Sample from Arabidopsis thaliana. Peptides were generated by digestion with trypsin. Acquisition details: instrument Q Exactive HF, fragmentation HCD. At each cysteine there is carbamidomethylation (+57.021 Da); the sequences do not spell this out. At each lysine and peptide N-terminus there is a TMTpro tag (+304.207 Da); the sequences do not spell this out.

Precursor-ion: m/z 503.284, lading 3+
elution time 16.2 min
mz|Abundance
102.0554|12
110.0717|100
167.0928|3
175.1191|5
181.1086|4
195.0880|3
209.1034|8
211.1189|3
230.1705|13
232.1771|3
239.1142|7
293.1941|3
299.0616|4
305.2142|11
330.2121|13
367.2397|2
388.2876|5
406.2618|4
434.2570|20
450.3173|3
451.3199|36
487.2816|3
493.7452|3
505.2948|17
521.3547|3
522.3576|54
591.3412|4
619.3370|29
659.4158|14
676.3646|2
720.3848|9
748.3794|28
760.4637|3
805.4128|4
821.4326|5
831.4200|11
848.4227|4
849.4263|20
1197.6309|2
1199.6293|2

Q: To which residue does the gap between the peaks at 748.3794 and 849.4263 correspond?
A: Between the peaks lies a gap of 101.0469, matching threonine (T), for which the residue mass is 101.0477.

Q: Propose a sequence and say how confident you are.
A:
  EANETHAK	confident

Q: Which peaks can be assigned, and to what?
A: y1 (451.3199); y2 (522.3576); y3 (659.4158); y3++ (330.2121); y4 (760.4637); b1 (434.2570); b2 (505.2948); b3 (619.3370); b4 (748.3794); b5 (849.4263); b6++ (493.7452); b2-H2O (487.2816); b5-H2O (831.4200); a1 (406.2618); a3 (591.3412); a4 (720.3848); a5 (821.4326); int(HA-CO) (181.1086); int(HA) (209.1034); int(TH-CO) (211.1189); int(TH) (239.1142); imm. E (102.0554); imm. H (110.0717); intact tag (305.2142)

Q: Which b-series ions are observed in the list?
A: b1, b2, b3, b4, b5 and b6.

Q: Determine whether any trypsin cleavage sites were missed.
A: None.